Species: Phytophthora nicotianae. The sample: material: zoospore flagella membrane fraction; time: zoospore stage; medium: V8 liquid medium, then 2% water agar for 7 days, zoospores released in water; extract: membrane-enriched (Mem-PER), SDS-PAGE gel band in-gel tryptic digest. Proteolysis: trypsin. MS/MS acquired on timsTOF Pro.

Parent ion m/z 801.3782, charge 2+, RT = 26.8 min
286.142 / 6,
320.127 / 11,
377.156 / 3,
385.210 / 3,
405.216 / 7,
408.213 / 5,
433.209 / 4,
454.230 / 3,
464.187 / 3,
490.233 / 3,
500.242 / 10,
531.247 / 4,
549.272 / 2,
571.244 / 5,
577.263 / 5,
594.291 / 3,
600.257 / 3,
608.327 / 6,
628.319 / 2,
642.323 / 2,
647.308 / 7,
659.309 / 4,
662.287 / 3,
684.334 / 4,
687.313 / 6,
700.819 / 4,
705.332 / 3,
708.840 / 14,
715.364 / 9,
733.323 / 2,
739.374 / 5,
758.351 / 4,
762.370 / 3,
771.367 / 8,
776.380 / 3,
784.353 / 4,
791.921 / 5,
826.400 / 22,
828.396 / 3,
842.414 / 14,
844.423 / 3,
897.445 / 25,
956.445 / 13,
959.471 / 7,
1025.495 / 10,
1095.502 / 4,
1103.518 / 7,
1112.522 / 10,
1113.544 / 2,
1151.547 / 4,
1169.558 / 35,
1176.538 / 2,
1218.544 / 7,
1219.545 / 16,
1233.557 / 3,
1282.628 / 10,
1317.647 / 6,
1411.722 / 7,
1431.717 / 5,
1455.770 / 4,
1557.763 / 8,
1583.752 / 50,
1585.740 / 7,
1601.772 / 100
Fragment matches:
ion	m/z
y4	408.213
y6 +SL	608.327
y7 +M	739.374
y8 +S	826.400
y9 +A	897.445
y10 +Q	1025.495
y11 +S	1112.522
y12 +G	1169.558
y13 +L	1282.628
y14++ +F	715.364
b3 +GDF	320.127
b4 +L	433.209
b5 +G	490.233
b6 +S	577.263
b7 +Q	705.332
y11-NH3	1095.502
y12-H2O	1151.547
y14-H2O	1411.722
b7-H2O	687.313
b8-H2O	758.351
b12-H2O	1176.538
a4	405.216
a6	549.272
Call: GDFLGSQASMSLSSSK, 99%
Elemental formula: C66H108N18O26S
Monoisotopic mass: 1600.7403 Da
Precursor mass error: +1.0 ppm
Matched intensity: 35%
Cleavages seen: 10 of 15
Precursor neutral mass: 1600.742 Da
Residues the ladder does not order: G1-D2, S11-L12, S13-K16